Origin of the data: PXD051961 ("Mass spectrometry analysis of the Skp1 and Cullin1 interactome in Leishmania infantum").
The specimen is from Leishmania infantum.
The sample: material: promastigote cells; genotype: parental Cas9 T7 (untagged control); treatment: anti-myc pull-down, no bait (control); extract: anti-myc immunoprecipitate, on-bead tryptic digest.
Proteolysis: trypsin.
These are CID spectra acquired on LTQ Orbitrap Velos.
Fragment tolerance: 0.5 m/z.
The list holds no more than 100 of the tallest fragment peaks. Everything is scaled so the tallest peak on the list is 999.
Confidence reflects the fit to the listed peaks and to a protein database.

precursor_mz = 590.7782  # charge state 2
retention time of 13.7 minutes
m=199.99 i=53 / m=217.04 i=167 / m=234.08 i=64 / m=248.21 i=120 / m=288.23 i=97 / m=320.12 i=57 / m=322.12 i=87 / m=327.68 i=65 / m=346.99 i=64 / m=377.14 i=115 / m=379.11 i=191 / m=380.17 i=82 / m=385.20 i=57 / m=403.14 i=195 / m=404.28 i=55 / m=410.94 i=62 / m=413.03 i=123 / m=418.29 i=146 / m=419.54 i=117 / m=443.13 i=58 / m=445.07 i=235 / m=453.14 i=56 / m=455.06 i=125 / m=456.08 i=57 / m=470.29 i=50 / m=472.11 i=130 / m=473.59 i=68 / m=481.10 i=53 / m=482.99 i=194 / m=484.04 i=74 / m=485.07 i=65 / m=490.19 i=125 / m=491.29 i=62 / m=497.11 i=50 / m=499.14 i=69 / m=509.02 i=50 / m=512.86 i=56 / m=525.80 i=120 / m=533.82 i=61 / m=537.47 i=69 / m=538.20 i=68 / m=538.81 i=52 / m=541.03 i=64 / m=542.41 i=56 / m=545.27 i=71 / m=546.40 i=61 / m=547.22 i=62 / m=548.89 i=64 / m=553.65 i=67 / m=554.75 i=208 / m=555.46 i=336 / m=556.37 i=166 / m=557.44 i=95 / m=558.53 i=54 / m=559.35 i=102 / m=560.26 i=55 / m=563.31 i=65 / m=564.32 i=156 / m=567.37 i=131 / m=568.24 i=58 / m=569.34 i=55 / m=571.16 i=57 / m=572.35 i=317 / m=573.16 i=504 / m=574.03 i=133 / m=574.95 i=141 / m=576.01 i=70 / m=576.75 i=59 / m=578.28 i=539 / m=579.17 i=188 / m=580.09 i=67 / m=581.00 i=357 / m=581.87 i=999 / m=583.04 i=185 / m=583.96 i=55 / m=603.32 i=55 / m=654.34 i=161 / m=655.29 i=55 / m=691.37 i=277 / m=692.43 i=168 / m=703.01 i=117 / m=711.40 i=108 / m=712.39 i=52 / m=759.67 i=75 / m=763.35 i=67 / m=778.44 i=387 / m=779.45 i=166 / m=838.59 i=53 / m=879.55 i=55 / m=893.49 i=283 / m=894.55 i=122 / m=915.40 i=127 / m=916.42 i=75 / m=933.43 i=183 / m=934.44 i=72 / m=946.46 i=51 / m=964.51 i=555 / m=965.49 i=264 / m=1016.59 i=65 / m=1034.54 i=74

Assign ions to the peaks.
- b2, 217.04
- y2, 248.21
- b3, 288.23
- b4-H2O, 385.20
- b4, 403.14
- b4 M+1, 404.28
- y4, 418.29
- b5-H2O, 472.11
- y9²⁺, 482.99
- b5, 490.19
- y5, 578.28
- y5 M+1, 579.17
- prec-H2O²⁺, 581.87
- b6, 603.32
- y6, 691.37
- b7, 763.35
- y7, 778.44
- y7 M+1, 779.45
- y8, 893.49
- y8 M+1, 894.55
- b9-H2O, 915.40
- b9-H2O M+1, 916.42
- b9, 933.43
- b9 M+1, 934.44
- y9-H2O, 946.46
- y9, 964.51
- y9 M+1, 965.49
- b10, 1034.54

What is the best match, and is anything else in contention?
- TDADSIC[+57.0215]AVTK (almost certain, 99%)

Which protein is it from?
60S_acidic_ribosomal_protein_-_putative (LINF_150009100, A0A6L0WZ13), residues 21 to 31.

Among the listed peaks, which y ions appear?
y2, y4, y5, y6, y7, y8 and y9.